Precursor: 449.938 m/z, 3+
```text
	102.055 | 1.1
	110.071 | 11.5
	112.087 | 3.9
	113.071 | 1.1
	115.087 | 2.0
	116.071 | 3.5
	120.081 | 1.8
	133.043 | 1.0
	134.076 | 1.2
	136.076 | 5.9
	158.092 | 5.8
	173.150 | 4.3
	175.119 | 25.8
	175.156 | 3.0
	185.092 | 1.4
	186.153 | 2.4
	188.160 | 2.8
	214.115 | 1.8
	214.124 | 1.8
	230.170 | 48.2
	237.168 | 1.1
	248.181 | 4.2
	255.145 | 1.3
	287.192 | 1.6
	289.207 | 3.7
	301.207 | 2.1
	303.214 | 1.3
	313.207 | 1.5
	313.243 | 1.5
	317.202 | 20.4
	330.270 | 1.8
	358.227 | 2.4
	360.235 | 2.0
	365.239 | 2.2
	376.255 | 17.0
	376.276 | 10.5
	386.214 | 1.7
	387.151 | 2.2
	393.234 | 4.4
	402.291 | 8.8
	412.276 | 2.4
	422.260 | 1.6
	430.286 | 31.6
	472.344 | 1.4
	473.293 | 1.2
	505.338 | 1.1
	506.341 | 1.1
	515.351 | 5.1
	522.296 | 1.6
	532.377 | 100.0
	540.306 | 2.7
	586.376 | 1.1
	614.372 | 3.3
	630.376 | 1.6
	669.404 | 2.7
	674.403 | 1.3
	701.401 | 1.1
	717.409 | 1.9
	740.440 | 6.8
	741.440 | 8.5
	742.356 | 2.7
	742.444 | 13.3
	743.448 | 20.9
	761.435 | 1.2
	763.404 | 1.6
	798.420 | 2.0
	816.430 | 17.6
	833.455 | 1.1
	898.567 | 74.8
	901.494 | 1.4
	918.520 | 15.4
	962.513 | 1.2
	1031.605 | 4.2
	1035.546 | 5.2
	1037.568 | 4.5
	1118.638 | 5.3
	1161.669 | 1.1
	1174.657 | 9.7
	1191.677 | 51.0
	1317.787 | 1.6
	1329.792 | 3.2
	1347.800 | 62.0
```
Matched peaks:
ion	m/z
immonium R-NH3	112.087
y1-NH3	158.092
y1	175.119
intact tag	230.170
a1	289.207
b1	317.202
PSSD internal	387.151
a2	402.291
b2-H2O	412.276
b2	430.286
y2-NH3	515.351
y2	532.377
a4	586.376
b4	614.372
y3-NH3	630.376
p 2+	674.403
b5	701.401
y4-NH3	717.409
b6-H2O	798.420
b6	816.430
y6-NH3	901.494
y6	918.520
y7	1031.605
p	1347.800
Proposed peptide: (+229.16)-SLPSSDK(+229.16)R
Assignment confidence: secure
PTMs: a TMT 6/10/11-plex tag on the N-terminus and a TMT 6/10/11-plex tag on K7
Calculated monoisotopic mass: 1346.7924 Da
Intensity explained: 53%
Bond coverage: 6 of 7
Protein match: Electrogenic sodium bicarbonate cotransporter 1 (SLC4A4, Q9Y6R1)
Organism: Homo sapiens
Residues whose order the peaks leave open: P3-S4

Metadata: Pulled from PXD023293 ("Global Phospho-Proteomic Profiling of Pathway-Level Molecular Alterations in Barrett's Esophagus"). Derived from Homo sapiens. Experimental condition: material: esophageal biopsy; multiplexed: Barrett's esophagus, paired adjacent normal and non-Barrett's control biopsies. Digestion was done with trypsin. Run on Q Exactive HF-X. Peaks come from MaxQuant's processed lists, in which most multiply charged fragments are given as 1+.